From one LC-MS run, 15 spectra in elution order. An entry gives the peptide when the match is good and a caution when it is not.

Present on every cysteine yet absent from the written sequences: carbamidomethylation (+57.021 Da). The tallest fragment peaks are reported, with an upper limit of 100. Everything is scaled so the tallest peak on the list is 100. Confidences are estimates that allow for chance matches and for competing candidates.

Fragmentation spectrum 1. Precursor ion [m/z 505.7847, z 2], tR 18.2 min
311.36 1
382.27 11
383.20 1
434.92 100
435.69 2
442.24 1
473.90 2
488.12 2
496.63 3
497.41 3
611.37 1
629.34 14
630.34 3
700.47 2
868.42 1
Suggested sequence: AAPAAPSAVQK - fairly confident, 90%
Elemental formula: C44H75N13O14
What each peak is: b5 382.27, b5 isotope 383.20, y9 2+ 434.92, precursor-H2O 2+ 496.63, y6 629.34, y6 isotope 630.34

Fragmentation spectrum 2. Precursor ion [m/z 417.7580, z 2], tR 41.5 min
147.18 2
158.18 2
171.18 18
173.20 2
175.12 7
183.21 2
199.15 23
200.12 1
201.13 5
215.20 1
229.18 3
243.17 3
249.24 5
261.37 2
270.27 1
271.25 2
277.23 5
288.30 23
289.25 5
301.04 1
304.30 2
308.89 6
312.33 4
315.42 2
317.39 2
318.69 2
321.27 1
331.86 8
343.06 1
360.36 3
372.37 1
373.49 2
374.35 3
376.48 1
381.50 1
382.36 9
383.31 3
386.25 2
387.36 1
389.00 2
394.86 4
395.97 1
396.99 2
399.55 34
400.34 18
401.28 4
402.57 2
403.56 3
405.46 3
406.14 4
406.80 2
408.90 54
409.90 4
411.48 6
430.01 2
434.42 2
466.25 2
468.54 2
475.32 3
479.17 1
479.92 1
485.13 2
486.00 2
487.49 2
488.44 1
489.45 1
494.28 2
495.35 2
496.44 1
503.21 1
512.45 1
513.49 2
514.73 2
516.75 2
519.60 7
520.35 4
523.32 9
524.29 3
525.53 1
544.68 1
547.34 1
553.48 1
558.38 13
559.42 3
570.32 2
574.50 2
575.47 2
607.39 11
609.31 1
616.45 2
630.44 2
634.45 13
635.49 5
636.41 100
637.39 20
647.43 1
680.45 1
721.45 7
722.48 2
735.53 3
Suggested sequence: VVLYVNK - confident, 99%
Elemental formula: C40H67N9O10
What each peak is: a2 171.18, b2 199.15, y2-H2O 243.17, b3 312.33, y3 360.36, precursor-H2O 2+ 408.90, b4 475.32, y4 523.32, y4 isotope 524.29, y5 636.41, y5 isotope 637.39, y6 735.53

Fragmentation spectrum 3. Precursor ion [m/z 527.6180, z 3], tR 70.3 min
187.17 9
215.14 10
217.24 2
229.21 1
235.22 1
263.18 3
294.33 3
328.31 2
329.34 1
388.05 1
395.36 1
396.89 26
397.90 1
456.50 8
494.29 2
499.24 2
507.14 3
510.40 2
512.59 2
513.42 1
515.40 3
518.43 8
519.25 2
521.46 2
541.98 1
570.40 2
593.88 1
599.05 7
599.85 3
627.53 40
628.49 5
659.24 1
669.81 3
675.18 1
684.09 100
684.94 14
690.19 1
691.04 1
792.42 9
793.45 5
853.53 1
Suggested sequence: TLLGGGGVDGAIHSAAGK - fairly confident, 90%
Elemental formula: C67H113N21O23
Source protein: Macro domain-containing protein (A0A8W8I2N7)
What each peak is: a2 or y2-NH3 187.17, b2 215.14, y5 2+ 217.24, y16 3+ 456.50, y14 2+ 599.05, y15 2+ 627.53, y16 2+ 684.09

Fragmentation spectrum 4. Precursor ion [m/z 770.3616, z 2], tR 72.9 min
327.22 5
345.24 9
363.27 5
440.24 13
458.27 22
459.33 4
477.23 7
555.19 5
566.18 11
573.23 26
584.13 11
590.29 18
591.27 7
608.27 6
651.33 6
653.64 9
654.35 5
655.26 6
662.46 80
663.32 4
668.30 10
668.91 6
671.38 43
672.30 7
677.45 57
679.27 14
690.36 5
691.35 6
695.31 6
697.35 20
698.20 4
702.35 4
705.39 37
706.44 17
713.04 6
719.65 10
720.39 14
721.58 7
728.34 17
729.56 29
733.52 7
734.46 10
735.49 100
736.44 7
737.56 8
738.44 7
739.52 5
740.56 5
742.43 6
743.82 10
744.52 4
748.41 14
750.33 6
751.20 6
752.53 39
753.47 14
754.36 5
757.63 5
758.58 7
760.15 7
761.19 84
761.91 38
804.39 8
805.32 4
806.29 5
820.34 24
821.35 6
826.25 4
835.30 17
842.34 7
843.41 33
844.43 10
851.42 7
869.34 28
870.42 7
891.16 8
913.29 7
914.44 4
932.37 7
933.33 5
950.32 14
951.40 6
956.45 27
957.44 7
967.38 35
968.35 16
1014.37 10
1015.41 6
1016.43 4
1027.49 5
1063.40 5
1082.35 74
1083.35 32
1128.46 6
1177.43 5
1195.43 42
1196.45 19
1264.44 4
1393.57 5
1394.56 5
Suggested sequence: TDKLDFDDLNSEK - confident, 99%
Elemental formula: C65H102N16O27
Source protein: Retinol dehydrogenase 13 (A0A8W8I872)
What each peak is: b3-H2O 327.22, b3 345.24, y3 363.27, b4-H2O 440.24, b4 458.27, b4 isotope 459.33, y4 477.23, b5-H2O 555.19, b5 573.23, y5 590.29, y5 isotope 591.27, y11 2+ 662.46, b12 2+ 697.35, b6-H2O 702.35, y6 705.39, y6 isotope 706.44, b6 720.39, b6 isotope 721.58, precursor-H2O 2+ 761.19, y7 820.34, y7 isotope 821.35, b7 835.30, b8-H2O 932.37, b8 950.32, b8 isotope 951.40, y8 967.38, y8 isotope 968.35, b9 1063.40, y9 1082.35, y9 isotope 1083.35, y10 1195.43, y10 isotope 1196.45, b11 1264.44, b12 1393.57, b12 isotope 1394.56

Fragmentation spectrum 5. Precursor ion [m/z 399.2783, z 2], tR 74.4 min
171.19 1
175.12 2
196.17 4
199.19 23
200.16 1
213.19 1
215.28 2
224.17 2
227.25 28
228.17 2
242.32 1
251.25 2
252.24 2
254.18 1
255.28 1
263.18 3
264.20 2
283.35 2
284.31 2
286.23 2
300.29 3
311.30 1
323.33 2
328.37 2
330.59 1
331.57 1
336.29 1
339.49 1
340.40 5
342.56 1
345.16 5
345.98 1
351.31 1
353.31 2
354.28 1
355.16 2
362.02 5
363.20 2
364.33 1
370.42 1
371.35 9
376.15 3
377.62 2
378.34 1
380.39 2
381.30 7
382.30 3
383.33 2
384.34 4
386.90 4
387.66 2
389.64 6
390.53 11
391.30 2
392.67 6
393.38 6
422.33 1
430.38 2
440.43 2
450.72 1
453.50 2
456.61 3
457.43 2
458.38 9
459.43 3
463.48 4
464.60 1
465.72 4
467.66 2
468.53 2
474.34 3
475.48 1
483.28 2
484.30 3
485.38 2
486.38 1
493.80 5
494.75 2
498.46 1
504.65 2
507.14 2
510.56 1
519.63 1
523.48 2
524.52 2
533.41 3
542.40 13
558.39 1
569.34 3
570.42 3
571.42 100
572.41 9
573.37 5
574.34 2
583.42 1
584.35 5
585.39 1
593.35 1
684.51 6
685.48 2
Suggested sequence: ILLLPTK - leaning, 75%
What each peak is: a2 199.19, b2 227.25, b3 340.40, precursor-H2O 2+ 390.53, y4 458.38, y4 isotope 459.43, y5 571.42, y5 isotope 572.41, y6 684.51, y6 isotope 685.48

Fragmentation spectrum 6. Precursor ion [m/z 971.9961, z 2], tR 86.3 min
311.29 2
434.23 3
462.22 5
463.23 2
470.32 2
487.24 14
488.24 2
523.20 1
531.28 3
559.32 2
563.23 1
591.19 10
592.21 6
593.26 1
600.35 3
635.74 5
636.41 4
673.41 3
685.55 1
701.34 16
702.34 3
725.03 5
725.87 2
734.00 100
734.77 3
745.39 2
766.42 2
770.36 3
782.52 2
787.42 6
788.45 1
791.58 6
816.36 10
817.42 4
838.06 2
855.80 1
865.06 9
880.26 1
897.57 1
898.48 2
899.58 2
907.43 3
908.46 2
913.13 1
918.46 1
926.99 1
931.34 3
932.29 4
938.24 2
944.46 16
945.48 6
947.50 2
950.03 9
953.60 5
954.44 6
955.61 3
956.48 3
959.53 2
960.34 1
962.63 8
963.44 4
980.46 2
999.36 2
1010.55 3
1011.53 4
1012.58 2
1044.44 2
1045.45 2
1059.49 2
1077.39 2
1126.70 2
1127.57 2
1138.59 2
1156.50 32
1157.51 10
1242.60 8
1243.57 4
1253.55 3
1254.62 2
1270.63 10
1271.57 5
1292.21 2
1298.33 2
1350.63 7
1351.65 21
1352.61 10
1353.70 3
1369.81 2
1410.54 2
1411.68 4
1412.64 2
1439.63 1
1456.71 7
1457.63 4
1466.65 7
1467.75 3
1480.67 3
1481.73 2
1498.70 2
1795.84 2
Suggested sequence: TLFDPVNPDKDTLPSQR - confident, 99%
Elemental formula: C85H135N23O29
What each peak is: y4 487.24, y4 isotope 488.24, y5 600.35, y11 2+ 635.74, b6 673.41, y6 701.34, y6 isotope 702.34, y13 2+ 734.00, b7-NH3 770.36, b7 787.42, b7 isotope 788.45, y14 2+ 791.58, y7 816.36, y7 isotope 817.42, y15 2+ 865.06, y8 944.46, y8 isotope 945.48, y10 1156.50, y10 isotope 1157.51, b11 1242.60, b11 isotope 1243.57, y11-NH3 1253.55, y11-NH3 isotope 1254.62, y11 1270.63, y11 isotope 1271.57, y12-H2O 1351.65, b13 1456.71, b13 isotope 1457.63, y13 1466.65, y13 isotope 1467.75

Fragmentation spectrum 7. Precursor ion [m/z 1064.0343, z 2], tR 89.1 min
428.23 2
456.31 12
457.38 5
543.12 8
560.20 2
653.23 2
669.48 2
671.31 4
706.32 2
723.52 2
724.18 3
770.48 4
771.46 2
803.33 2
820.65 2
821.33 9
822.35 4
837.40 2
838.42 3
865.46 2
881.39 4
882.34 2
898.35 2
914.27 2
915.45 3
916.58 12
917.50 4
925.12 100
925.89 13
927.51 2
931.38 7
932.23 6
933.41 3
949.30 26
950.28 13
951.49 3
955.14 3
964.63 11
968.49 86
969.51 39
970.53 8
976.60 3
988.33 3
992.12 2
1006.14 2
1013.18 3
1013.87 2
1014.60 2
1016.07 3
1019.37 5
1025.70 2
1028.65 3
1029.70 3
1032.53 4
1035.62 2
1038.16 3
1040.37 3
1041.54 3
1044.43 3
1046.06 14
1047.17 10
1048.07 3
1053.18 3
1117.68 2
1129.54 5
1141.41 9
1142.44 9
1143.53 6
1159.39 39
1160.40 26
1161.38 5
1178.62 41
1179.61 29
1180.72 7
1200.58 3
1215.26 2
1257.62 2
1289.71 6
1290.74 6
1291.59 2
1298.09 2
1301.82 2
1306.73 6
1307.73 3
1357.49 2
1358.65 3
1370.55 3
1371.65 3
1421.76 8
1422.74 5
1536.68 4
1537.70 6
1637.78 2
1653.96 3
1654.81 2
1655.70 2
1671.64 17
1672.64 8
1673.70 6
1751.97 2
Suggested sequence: YDPNTDDQPIPTTNVPIVK - confident, 99%
Elemental formula: C94H147N23O33
What each peak is: y4 456.31, y4 isotope 457.38, y6 669.48, b6 706.32, y7 770.48, y7 isotope 771.46, b7 821.33, b7 isotope 822.35, y17 2+ 925.12, b8 949.30, b8 isotope 950.28, y9 968.49, y9 isotope 969.51, b10-H2O 1141.41, b10-NH3 1142.44, b10-NH3 isotope 1143.53, b10 1159.39, b10 isotope 1160.40, y11 1178.62, y11 isotope 1179.61, y12-NH3 1289.71, y12 1306.73, y12 isotope 1307.73, b12 1357.49, y13 1421.76, y13 isotope 1422.74, y14 1536.68, y15 1637.78, b15 1671.64, b15 isotope 1672.64

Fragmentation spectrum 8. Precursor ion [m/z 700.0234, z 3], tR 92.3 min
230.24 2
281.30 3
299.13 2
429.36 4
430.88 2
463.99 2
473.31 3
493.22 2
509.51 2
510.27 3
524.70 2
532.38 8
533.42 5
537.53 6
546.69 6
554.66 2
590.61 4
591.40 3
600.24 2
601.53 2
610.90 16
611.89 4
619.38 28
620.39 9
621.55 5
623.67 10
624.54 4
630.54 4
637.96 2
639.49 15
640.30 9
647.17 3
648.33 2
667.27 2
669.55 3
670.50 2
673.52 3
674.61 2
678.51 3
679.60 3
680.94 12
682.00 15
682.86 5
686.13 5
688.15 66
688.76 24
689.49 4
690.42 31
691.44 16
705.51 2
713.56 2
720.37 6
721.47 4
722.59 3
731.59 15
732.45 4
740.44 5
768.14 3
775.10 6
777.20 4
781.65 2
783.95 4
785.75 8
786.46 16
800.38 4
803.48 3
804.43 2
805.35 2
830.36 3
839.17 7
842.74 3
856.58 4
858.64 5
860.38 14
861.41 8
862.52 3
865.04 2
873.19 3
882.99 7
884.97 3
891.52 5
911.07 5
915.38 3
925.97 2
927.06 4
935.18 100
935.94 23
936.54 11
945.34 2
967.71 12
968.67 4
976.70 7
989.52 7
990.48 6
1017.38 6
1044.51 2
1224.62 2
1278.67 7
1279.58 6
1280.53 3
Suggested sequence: QTPSNPIHSFEGLASQSGIK - confident, 99%
Elemental formula: C91H144N26O31
What each peak is: b2 230.24, b5-H2O 510.27, y5 532.38, b11-H2O 2+ 610.90, y6 619.38, y6 isotope 620.39, y18 3+ 623.67, b12-H2O 2+ 639.49, y13 2+ 680.94, y7 690.42, y7 isotope 691.44, b7-H2O 720.37, b14-H2O 2+ 731.59, b14 2+ 740.44, b15 2+ 783.95, y8 803.48, y9 860.38, y9 isotope 861.41, y18 2+ 935.18, b19-H2O 2+ 967.71, y10 989.52, y10 isotope 990.48

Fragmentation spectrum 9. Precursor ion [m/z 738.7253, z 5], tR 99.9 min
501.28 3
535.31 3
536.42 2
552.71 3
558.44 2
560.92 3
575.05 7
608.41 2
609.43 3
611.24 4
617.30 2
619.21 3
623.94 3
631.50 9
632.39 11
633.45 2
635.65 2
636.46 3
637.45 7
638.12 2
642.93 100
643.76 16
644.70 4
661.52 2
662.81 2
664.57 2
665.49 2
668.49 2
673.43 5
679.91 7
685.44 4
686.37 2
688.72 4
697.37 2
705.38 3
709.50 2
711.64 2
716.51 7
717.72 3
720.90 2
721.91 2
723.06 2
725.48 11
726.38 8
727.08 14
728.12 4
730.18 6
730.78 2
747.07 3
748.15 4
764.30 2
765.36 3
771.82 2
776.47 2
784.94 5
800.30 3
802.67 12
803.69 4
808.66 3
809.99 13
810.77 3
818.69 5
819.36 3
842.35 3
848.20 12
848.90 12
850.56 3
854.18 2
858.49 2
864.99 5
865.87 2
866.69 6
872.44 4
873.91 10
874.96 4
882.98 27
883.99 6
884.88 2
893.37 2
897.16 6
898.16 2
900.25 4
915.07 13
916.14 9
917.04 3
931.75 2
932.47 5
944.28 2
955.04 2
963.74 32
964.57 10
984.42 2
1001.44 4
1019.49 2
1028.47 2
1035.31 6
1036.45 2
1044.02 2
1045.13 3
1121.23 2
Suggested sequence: KPDDWDDEM(ox)DGEWEPPQIDNPEYKGEWKPK - fairly confident, 90%
Elemental formula: C164H229N39O57S
What each peak is: y10 2+ 631.50, b10 2+ 632.39, y16 3+ 642.93, b12 2+ 725.48, y13 2+ 802.67, y20 3+ 809.99, y21 3+ 848.20, b14 2+ 882.98, y15 2+ 915.07, y16 2+ 963.74, b8 1001.44

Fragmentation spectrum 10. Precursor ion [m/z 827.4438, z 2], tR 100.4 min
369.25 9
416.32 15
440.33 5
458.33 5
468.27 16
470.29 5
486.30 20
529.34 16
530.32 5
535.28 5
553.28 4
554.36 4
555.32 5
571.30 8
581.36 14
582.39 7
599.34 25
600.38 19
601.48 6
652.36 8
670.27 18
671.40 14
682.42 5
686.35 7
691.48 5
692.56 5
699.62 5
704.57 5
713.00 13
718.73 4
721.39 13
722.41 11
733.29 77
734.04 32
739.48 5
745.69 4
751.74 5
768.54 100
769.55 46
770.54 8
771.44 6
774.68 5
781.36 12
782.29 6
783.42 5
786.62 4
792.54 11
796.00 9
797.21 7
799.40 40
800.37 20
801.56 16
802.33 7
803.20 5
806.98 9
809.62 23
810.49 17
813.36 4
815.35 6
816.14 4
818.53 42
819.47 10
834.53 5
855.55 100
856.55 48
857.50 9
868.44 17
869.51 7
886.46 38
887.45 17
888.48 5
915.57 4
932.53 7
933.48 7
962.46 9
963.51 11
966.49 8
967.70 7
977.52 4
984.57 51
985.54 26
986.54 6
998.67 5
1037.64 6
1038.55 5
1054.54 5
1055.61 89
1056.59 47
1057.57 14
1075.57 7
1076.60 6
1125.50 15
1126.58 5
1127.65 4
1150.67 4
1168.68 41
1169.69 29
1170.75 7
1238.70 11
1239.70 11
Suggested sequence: EAADVIAESPAALQLR - confident, 99%
Elemental formula: C71H120N20O25
What each peak is: b4-H2O 369.25, y3 416.32, a5 458.33, b5-H2O 468.27, b5 486.30, y4 529.34, y4 isotope 530.32, a6 571.30, b6-H2O 581.36, b6 599.34, y5 600.38, y5 isotope 601.48, b7-H2O 652.36, b7 670.27, y6 671.40, y7 768.54, y7 isotope 769.55, b8-H2O 781.36, b8-H2O isotope 782.29, b8 799.40, b8 isotope 800.37, precursor-H2O 2+ 818.53, y8 855.55, y8 isotope 856.55, b9-H2O 868.44, b9-H2O isotope 869.51, b9 886.46, b9 isotope 887.45, y9 984.57, y9 isotope 985.54, y10-H2O 1037.64, b11 1054.54, y10 1055.61, y10 isotope 1056.59, b12 1125.50, b12 isotope 1126.58, y11-H2O 1150.67, y11 1168.68, y11 isotope 1169.69, b13 1238.70, b13 isotope 1239.70

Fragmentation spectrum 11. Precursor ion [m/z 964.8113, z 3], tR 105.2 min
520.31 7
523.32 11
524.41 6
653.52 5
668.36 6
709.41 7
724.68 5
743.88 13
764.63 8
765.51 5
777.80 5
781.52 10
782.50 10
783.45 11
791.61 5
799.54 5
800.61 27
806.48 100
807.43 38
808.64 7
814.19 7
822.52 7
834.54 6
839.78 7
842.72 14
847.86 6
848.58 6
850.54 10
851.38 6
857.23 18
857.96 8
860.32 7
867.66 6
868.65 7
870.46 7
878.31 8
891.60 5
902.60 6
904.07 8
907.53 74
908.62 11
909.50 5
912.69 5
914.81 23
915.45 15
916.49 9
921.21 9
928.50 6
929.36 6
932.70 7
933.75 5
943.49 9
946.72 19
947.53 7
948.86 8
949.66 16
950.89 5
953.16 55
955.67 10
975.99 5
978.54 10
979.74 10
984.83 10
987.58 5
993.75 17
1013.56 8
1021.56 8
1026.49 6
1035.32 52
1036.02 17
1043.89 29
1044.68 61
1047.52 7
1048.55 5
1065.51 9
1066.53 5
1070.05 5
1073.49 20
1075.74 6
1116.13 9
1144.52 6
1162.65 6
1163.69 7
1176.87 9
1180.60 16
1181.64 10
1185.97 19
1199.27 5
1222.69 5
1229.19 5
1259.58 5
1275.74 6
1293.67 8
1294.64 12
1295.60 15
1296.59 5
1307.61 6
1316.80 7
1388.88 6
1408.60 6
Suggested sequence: ANSPESSDKPFVAGVLLDSATPSVSSSSR - confident, 99%
Elemental formula: C122H198N34O47
What each peak is: y5 523.32, y7 709.41, b15 2+ 743.88, b16 2+ 800.61, y8 806.48, y8 isotope 807.43, b17 2+ 857.23, y9 907.53, y9 isotope 908.62, b18 2+ 914.81, y10 978.54, b20 2+ 993.75, b10 1013.56, b21-H2O 2+ 1035.32, y11-H2O 1047.52, y11 1065.51, y11 isotope 1066.53, b24-H2O 2+ 1176.87, y12 1180.60, y12 isotope 1181.64, b24 2+ 1185.97, b25 2+ 1229.19, b12 1259.58, y13 1293.67

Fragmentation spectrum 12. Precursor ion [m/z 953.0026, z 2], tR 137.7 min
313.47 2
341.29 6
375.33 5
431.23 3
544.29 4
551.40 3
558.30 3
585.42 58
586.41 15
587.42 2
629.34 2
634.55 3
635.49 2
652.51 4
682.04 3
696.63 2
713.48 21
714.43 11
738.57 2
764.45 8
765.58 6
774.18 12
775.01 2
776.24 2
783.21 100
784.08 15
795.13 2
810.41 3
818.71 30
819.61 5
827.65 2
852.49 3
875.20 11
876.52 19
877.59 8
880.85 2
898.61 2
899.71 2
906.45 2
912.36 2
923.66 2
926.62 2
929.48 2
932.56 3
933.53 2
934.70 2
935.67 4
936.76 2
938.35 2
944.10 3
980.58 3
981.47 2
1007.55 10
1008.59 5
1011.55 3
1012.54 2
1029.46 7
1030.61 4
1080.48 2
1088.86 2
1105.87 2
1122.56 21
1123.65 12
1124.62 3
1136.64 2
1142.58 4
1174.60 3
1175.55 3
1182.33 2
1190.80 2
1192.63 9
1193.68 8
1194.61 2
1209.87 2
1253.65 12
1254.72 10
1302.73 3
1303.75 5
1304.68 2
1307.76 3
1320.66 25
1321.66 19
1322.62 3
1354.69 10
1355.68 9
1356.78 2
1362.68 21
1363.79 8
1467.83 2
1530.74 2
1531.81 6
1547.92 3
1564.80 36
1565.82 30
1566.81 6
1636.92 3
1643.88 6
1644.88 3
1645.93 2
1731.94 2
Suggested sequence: GVLAPLTMDMYQPILSR - confident, 99%
Elemental formula: C85H141N21O24S2
Source protein: Alpha-aminoadipic semialdehyde synthase, mitochondrial (CGI_10022642, K1Q1Q9)
What each peak is: b4 341.29, y3 375.33, b6 551.40, y5 585.42, y5 isotope 586.41, b7-H2O 634.55, b7 652.51, y6 713.48, y6 isotope 714.43, y13-H2O 2+ 774.18, y13 2+ 783.21, y14 2+ 818.71, y15 2+ 875.20, y7 876.52, y7 isotope 877.59, b9 898.61, precursor-H2O 2+ 944.10, y8 1007.55, y8 isotope 1008.59, b10-H2O 1011.55, b10 1029.46, b10 isotope 1030.61, y9 1122.56, y9 isotope 1123.65, b11-H2O 1174.60, b11 1192.63, b11 isotope 1193.68, y10 1253.65, y10 isotope 1254.72, b12-H2O 1302.73, b12-NH3 1303.75, b12-NH3 isotope 1304.68, b12 1320.66, b12 isotope 1321.66, y11 1354.69, y11 isotope 1355.68, b14 1530.74, y13 1564.80, y13 isotope 1565.82, b15 1643.88, b15 isotope 1644.88

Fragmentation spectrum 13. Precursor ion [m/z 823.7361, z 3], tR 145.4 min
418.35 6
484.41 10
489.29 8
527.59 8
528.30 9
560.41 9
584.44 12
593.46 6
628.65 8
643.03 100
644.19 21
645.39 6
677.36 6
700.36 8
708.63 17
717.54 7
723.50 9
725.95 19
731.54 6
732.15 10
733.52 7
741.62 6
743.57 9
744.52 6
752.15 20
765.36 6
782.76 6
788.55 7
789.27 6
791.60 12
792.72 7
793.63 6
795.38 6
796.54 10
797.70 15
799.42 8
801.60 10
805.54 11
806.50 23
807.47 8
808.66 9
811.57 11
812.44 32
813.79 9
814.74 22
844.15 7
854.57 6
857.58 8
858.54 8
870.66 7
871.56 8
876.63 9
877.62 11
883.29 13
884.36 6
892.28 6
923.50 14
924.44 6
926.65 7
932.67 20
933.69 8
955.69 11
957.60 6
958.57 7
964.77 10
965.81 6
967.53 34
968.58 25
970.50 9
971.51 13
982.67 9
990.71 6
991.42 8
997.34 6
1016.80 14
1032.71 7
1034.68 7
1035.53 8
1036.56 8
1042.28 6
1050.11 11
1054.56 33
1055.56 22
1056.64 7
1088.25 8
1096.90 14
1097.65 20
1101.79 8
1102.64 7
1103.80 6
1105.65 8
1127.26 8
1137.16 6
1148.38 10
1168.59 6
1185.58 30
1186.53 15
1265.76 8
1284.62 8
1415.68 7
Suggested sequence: APGNM(ox)LEGALTNVMSPFYASNLR - fairly confident, 85%
Elemental formula: C107H169N29O34S2
What each peak is: y8 2+ 484.41, y4 489.29, y5 560.41, y11 2+ or b13 2+ 643.03, b14 2+ 708.63, y6 723.50, b15 2+ 752.15, b16-H2O 2+ 791.60, b9 857.58, b18 2+ 955.69, y8 967.53, y8 isotope 968.58, b10 970.50, b20 2+ 1034.68, y9 1054.56, y9 isotope 1055.56, b22 2+ 1148.38, y10 or b12 1185.58, y11 or b13 1284.62, b14 1415.68

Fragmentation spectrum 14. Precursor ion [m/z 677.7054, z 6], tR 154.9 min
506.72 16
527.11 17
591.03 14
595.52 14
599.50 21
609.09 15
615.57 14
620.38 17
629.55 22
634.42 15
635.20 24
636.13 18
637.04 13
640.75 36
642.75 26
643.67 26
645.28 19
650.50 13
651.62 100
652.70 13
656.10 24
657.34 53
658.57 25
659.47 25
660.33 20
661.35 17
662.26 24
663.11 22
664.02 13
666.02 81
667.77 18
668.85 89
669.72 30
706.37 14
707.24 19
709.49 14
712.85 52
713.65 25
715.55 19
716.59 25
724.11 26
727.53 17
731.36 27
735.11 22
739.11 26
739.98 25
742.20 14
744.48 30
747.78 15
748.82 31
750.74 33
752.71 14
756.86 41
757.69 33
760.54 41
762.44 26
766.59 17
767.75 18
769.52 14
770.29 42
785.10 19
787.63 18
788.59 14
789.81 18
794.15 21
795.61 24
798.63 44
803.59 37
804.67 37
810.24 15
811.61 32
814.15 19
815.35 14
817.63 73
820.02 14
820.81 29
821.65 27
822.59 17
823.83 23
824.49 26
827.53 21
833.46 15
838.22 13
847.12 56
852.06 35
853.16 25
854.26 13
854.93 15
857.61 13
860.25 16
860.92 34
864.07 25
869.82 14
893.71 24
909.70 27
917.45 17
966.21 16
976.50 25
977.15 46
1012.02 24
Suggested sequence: NTTQLVLTQAEIAVEGSGLLAPQTIDISSPIKPGDEVKK - fairly confident, 90%
Elemental formula: C178H302N46O61
What each peak is: b6 657.34, y20 3+ 712.85, y21 3+ 750.74, b7 770.29, y23 3+ 798.63, y24 3+ 817.63

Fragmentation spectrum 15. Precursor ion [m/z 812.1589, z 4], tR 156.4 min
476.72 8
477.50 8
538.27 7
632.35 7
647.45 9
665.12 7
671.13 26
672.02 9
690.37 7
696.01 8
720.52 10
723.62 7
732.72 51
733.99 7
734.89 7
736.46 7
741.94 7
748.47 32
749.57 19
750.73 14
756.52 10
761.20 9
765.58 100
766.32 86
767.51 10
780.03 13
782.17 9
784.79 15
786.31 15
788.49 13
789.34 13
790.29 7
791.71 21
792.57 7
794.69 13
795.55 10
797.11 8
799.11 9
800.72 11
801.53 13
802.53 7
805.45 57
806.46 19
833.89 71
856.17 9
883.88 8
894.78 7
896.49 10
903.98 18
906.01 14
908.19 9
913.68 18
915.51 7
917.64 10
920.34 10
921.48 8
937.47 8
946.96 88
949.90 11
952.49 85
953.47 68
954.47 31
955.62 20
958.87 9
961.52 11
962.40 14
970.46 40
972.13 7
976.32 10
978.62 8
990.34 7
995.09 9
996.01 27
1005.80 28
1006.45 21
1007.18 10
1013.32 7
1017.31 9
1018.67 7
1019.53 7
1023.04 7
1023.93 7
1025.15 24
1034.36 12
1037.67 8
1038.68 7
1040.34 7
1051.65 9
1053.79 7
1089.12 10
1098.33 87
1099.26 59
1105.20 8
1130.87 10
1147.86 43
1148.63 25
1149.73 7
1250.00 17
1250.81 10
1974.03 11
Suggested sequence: GLASTLGEKEDHIMVEDLAGQVFGPLEFSR - confident, 99%
Elemental formula: C143H225N37O47S
What each peak is: y8 2+ 476.72, y4 538.27, b21 3+ 732.72, b14 2+ 741.94, y6 748.47, y6 isotope 749.57, b22 3+ 765.58, y7-NH3 788.49, b15 2+ 791.71, y7 805.45, y7 isotope 806.46, b24 3+ or y22-H2O 3+ 833.89, b16 2+ 856.17, b17 2+ 913.68, b27 3+ 946.96, y8 952.49, b18 2+ 970.46, b19 2+ 1005.80, b20 2+ 1034.36, y9 1051.65, b21-H2O 2+ 1089.12, b21 2+ 1098.33, y20 2+ 1130.87, b22 2+ 1147.86, b24 2+ or y22-H2O 2+ 1250.00

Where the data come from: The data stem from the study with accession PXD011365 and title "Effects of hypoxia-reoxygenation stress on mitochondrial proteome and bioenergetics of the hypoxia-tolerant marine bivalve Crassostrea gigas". Sampled organism(s): Magallana gigas. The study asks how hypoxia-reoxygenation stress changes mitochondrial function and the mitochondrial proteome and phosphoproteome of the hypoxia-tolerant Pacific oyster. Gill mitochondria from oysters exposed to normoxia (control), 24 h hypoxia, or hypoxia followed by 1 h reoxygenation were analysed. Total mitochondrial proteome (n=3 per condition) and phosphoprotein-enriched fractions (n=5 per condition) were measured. Recorded for this sample: material: gill mitochondria; extract: phosphoprotein-enriched mitochondrial proteins. The protein sample was treated with trypsin for digestion. Spectra were acquired by CID fragmentation. Fragment tolerance: 0.5 m/z.